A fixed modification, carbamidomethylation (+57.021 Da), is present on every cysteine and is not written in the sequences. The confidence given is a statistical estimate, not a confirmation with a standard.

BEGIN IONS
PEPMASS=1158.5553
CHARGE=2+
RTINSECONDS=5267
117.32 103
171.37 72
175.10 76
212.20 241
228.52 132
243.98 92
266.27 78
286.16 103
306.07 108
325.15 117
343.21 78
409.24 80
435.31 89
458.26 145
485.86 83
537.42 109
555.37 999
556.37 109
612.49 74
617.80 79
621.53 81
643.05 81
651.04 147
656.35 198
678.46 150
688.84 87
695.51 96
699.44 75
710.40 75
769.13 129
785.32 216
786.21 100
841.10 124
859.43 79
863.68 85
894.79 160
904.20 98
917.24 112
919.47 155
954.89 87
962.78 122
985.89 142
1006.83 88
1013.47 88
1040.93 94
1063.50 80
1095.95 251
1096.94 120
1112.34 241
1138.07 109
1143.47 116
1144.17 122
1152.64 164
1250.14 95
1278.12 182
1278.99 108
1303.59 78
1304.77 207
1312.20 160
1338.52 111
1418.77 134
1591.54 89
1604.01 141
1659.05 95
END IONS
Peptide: GLDEAGGIGELSGFDIETPPADR (0.99)
Mods: none
Theoretical neutral mass: 2315.0917 Da
Explained intensity: 35%
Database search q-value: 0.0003
Order not shown by the fragments: G1-L2, E4-I8, G9-L11, S12-F14, P19-D22
Fragment annotation:
ion	m/z
y_1	175.10
y_5	555.37
y_6	656.35
y_7	785.32
y_9	1013.47
y_12	1304.77
y_15	1604.01
b_2	171.37
b_3	286.16
b_14	1303.59
b_15	1418.77
y_3-18	343.21
y_5-18	537.42
b_8-18	695.51
y_4 or a_5	458.26
y_5 isotope	556.37
y_7 isotope	786.21

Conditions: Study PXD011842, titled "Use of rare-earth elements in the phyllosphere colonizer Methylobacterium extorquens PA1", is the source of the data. This sample is of Methylorubrum extorquens PA1 origin. Recorded for this sample: strain: PA1; material: bacterial cells. Enzymatic digestion was performed using trypsin. Mass spectrometer: Orbitrap Fusion. Fragmentation method: HCD. Fragment tolerance: 0.5 m/z.